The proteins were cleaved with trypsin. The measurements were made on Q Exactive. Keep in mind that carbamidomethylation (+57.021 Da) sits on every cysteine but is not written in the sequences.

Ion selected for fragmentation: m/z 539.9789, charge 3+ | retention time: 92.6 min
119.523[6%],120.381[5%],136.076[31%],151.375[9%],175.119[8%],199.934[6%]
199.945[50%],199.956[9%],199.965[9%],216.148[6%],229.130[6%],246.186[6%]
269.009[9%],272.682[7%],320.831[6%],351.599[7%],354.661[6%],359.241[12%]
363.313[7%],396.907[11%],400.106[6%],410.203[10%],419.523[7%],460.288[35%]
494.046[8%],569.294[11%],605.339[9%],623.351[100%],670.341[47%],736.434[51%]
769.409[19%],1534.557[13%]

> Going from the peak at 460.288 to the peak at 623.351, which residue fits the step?
The two peaks differ by 163.063; this matches tyrosine (Y), residue mass 163.063.

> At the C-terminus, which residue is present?
R = arginine.

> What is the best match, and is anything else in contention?
TPASAIEVLLYTIAR
Assignment confidence: firm, 99%

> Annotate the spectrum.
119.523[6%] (none),120.381[5%] (none),136.076[31%] (immonium Y),151.375[9%] (none),175.119[8%] (y1),199.934[6%] (none)
199.945[50%] (none),199.956[9%] (none),199.965[9%] (none),216.148[6%] (none),229.130[6%] (y2-NH3),246.186[6%] (none)
269.009[9%] (none),272.682[7%] (none),320.831[6%] (none),351.599[7%] (none),354.661[6%] (none),359.241[12%] (y3)
363.313[7%] (none),396.907[11%] (none),400.106[6%] (none),410.203[10%] (b5-H2O),419.523[7%] (none),460.288[35%] (y4)
494.046[8%] (none),569.294[11%] (int(PASAIE)),605.339[9%] (y5-H2O),623.351[100%] (y5),670.341[47%] (b7),736.434[51%] (y6)
769.409[19%] (b8),1534.557[13%] (none)

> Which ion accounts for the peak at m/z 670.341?
The peak at m/z 670.341 is b7: the first 7 residues (TPASAIE), charge 1+.

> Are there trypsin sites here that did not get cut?
Zero missed sites.

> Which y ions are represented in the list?
y1, y3, y4, y5 and y6.